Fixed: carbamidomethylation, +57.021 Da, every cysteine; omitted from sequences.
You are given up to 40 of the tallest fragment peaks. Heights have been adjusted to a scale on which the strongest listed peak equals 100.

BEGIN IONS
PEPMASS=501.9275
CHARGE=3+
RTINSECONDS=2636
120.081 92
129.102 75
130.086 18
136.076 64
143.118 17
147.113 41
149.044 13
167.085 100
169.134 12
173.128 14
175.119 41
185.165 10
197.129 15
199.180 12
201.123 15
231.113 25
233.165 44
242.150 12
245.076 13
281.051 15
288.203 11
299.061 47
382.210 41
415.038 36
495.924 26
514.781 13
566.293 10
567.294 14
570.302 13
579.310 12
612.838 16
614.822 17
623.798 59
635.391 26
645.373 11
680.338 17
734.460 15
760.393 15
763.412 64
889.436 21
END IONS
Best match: QFAEMYVAKFAAK (confidence 99%)
Modified residues: none | Chemical formula: C71H106N16O18S | Calculated mass: 1502.7592 Da | Backbone bonds with an ion: 6 of 12 | Residues whose order the peaks leave open: Q1-F2, M5-Y6, A8-A12
Interpreted peaks:
- imm F, 120.081
- y1-H2O, 129.102
- y1-NH3, 130.086
- imm Y, 136.076
- y1, 147.113
- y2-NH3, 201.123
- precursor-H2O³⁺, 495.924
- y9²⁺, 514.781
- y10-H2O²⁺, 570.302
- y10²⁺, 579.310
- y11²⁺, 614.822
- y6, 635.391
- y7, 734.460

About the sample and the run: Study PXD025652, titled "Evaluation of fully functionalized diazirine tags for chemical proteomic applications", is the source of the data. The biological material was derived from Homo sapiens. Proteins were cut into peptides with trypsin. The mass spectrometer used was Orbitrap Fusion Lumos, with HCD as the fragmentation method.